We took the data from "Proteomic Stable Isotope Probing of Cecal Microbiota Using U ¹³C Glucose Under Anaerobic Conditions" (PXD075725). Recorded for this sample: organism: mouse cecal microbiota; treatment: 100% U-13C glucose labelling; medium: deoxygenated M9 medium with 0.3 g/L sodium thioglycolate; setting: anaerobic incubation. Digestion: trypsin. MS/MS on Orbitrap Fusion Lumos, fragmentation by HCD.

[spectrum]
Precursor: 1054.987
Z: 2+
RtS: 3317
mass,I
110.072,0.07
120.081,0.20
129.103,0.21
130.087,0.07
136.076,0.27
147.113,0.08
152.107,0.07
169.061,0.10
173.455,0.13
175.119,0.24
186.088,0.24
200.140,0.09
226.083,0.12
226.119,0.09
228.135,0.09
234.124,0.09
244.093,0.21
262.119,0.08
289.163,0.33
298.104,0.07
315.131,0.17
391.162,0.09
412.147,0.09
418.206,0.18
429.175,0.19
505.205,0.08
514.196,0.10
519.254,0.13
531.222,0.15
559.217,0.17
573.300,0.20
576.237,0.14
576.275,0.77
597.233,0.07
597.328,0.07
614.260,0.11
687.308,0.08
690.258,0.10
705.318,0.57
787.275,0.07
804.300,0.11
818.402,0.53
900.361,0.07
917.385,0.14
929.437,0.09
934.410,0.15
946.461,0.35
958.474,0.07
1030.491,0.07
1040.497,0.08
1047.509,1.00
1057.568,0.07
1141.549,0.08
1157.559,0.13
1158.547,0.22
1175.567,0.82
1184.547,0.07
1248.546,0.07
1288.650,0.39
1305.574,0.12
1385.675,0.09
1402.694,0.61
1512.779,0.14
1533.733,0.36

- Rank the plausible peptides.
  {"ANENFMNLQTQLEGTENR": "99%"}

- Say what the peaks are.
  175.119 y1 | 289.163 y2 | 418.206 y3 | 519.254 y4 | 576.275 y5 | 705.318 y6 | 818.402 y7 | 946.461 y8 | 1047.509 y9 | 1175.567 y10 | 1288.650 y11 | 1402.694 y12 | 1533.733 y13 | 186.088 b2 | 315.131 b3 | 429.175 b4 | 576.237 b5 | 934.410 b8 | 687.308 y6-H2O | 929.437 y8-NH3 | 1030.491 y9-NH3 | 1157.559 y10-H2O | 1158.547 y10-NH3 | 1385.675 y12-NH3 | 169.061 b2-NH3 | 298.104 b3-NH3 | 412.147 b4-NH3 | 559.217 b5-NH3 | 690.258 b6-NH3 | 804.300 b7-NH3 | 917.385 b8-NH3 | 200.140 int. NL-CO | 226.083 int. NE-H2O | 228.135 int. NL | 234.124 int. NF-CO | 244.093 int. NE | 262.119 int. NF | 391.162 int. ENF | 505.205 int. NENF | 120.081 immonium F